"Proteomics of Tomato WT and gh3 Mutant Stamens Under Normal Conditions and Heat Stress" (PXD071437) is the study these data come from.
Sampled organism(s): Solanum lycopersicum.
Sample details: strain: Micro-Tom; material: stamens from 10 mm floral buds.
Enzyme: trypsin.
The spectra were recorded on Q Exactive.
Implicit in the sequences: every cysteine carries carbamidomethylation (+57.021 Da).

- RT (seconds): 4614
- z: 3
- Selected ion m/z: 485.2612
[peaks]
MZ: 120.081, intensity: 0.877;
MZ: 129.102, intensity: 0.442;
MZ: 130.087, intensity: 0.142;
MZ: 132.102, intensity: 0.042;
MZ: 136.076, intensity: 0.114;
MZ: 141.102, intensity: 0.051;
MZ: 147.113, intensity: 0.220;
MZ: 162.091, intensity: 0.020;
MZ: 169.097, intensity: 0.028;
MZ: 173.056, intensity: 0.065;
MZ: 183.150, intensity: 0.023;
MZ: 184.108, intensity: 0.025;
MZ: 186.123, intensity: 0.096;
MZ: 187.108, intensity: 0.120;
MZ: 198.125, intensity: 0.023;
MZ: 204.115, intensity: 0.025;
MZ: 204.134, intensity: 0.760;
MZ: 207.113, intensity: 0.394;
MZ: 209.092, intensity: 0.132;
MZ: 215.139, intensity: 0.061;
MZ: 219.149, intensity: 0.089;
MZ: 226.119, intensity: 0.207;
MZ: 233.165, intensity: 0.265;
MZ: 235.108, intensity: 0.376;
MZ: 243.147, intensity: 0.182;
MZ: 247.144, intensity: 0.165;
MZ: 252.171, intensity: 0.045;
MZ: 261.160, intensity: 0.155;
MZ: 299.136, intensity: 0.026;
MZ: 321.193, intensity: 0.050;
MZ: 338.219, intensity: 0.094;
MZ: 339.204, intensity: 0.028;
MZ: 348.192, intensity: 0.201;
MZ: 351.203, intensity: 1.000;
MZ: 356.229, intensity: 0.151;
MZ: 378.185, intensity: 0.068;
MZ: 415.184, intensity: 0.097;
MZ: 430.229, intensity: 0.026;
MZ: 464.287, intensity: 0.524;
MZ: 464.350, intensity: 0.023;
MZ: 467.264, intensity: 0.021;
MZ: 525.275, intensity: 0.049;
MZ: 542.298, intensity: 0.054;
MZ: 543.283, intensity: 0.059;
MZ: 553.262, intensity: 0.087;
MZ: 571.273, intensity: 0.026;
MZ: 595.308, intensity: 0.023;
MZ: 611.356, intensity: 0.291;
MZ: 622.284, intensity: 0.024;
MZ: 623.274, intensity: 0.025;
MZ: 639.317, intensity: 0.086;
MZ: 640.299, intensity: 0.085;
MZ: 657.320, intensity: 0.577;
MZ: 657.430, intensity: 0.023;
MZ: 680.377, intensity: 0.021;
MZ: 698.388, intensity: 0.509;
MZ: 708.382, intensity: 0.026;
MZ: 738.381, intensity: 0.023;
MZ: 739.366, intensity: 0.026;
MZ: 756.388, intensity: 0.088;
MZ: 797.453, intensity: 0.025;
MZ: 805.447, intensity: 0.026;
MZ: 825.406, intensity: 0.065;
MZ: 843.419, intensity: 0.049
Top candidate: NKLEGDVSFLFGK
How sure: very high
Other contenders: nothing close
Mods: none
Formula: C67H104N16O20
Error: +0.3 ppm
Cleavages seen: 10 of 12
Ions assigned: 120.081 immonium F; 129.102 y1-H2O; 130.087 y1-NH3; 147.113 y1; 173.056 GD internal; 186.123 y2-H2O; 187.108 y2-NH3; 204.134 y2; 207.113 SF-CO internal; 226.119 b2-NH3; 233.165 FL-CO internal; 235.108 SF internal; 243.147 b2; 261.160 FL internal; 338.219 b3-H2O; 339.204 b3-NH3; 348.192 SFL internal; 351.203 y3; 356.229 b3; 415.184 LEGD internal; 464.287 y4; 467.264 b4-H2O; 542.298 b5; 543.283 b10-H2O²⁺; 611.356 y5; 640.299 b6-NH3; 657.320 b6; 680.377 y6-H2O; 698.388 y6; 738.381 b7-H2O; 739.366 b7-NH3; 756.388 b7; 797.453 y7; 825.406 b8-H2O; 843.419 b8